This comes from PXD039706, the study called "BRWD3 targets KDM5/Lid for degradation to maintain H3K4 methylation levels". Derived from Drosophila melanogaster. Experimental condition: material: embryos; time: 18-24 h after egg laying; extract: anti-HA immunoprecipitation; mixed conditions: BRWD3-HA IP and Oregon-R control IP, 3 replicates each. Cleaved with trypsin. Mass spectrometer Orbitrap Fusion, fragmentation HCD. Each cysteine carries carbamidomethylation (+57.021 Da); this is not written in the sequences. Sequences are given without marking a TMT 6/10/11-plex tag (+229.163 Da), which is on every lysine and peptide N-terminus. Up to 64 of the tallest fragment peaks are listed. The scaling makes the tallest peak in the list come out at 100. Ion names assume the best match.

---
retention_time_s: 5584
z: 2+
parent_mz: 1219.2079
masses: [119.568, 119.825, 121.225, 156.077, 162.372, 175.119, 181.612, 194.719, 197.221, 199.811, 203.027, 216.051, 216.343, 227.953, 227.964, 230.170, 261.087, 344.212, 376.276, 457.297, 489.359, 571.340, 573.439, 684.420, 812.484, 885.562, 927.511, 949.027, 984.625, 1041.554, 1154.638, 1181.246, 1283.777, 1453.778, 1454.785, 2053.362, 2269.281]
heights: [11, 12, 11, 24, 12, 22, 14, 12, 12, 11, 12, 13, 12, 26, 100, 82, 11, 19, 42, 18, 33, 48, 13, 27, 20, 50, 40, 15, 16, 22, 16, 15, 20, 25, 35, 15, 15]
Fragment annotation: 376.276 (y1); 489.359 (y2); 885.562 (y6); 984.625 (y7); 1283.777 (y10); 344.212 (b1); 457.297 (b2); 571.340 (b3); 684.420 (b4); 812.484 (b5); 927.511 (b6); 1041.554 (b7); 1154.638 (b8); 1453.778 (b11); 230.170 (whole tag); 1454.785 (b11 iso1)
Best match: NLNLQDNLLADVPVEALK [confident, 99%]
Formula: C103[13C]8H187N25[15N]2O33; Error: +0.8 ppm; Explained intensity: 57%; Bond coverage: 12 of 17; Observed mass: 2436.401 Da; Order not fixed by the main ion series: L9-D11, P13-A16